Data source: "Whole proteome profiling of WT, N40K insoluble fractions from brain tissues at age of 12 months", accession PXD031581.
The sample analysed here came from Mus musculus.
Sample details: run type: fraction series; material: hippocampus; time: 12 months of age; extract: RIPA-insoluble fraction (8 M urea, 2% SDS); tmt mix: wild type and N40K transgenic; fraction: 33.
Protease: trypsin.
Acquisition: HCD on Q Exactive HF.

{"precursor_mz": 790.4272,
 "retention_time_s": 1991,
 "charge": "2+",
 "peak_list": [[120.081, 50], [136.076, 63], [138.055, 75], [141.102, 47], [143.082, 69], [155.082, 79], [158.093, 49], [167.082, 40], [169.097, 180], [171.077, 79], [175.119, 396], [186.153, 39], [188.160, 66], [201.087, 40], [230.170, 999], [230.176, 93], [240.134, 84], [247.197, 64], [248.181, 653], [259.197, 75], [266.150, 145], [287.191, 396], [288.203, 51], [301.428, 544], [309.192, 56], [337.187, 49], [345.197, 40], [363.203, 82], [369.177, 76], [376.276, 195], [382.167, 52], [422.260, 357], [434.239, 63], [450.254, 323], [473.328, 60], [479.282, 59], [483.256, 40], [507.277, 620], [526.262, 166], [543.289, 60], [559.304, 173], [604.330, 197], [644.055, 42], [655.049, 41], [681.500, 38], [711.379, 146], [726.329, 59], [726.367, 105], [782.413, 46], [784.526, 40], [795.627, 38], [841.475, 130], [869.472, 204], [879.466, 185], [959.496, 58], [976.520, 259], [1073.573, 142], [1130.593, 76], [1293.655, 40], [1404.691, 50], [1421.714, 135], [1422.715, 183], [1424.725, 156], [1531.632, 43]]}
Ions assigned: 175.119 (y1); 543.289 (y5); 711.379 (y7); 782.413 (y8); 879.466 (y9); 976.520 (y10); 1073.573 (y11); 1130.593 (y12); 1293.655 (y13); 287.191 (b1); 450.254 (b2); 507.277 (b3); 604.330 (b4); 869.472 (b7); 158.093 (y1-NH3); 526.262 (y5-NH3); 959.496 (y10-NH3); 259.197 (a1); 422.260 (a2); 479.282 (a3); 841.475 (a7); 141.102 (PA-CO internal); 143.082 (AA internal); 155.082 (GP internal); 169.097 (PA internal); 201.087 (AE internal); 240.134 (APA internal); 266.150 (PPA internal); 337.187 (PAPA internal); 363.203 (PPPA internal); 369.177 (PAAE internal); 434.239 (PPAPA internal); 136.076 (immonium Y); 230.170 (intact tag)
Matches: {"[+229.1629]-GYGPPPAPAPAAER": "very high"}
Modifications: a TMT 6/10/11-plex tag on the N-terminus; Theoretical neutral mass: 1578.8357 Da; Intensity explained: 64%; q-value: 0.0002; Taxon: Mus musculus; Order taken from the database: P8-A9, P10-E13